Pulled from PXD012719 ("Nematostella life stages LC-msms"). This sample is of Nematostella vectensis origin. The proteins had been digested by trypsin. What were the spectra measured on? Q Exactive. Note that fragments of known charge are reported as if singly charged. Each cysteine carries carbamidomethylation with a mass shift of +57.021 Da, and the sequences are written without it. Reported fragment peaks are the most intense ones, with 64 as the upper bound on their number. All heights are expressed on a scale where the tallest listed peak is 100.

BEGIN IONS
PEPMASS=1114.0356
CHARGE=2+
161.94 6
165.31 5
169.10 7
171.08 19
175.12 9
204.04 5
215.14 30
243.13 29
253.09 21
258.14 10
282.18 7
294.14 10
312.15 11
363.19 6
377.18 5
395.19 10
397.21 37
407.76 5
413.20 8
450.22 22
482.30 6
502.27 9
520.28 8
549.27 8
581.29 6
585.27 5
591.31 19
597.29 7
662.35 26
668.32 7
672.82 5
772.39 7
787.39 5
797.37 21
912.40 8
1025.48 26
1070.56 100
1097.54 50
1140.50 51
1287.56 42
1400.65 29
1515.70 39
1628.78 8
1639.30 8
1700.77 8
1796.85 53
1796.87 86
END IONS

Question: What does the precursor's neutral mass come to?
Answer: 2226.057 Da, i.e. (m/z − 1.00728) × 2.

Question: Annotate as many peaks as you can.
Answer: 169.10 internal PA; 215.14 a2; 243.13 b2; 258.14 y2-H2O; 282.18 internal PAL; 312.15 b3-H2O; 363.19 y3; 397.21 internal PALD; 413.20 b4-H2O; 450.22 y4; 581.29 b6-H2O; 597.29 y5; 668.32 y6; 797.37 y7; 912.40 y8; 1025.48 y9; 1140.50 y10; 1287.56 y11; 1400.65 y12; 1515.70 y13; 1628.78 y14; 1796.87 y16

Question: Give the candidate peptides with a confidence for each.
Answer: ELSTPALDLFDLDEAFSSEK
Confidence in the match: near certain, 99%
Not ruled out: none in contention

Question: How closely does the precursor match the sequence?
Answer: m/z calculated: 1114.0363. Resulting error: -0.6 ppm.

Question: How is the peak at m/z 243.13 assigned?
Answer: m/z 243.13 corresponds to b2, i.e. the first 2 residues (EL), charge 1+.

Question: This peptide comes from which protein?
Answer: Intraflagellar transport protein 52 homolog (NEMVEDRAFT_v1g239245, A7RLY9), residues 355 to 374.

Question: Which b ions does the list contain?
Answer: b2.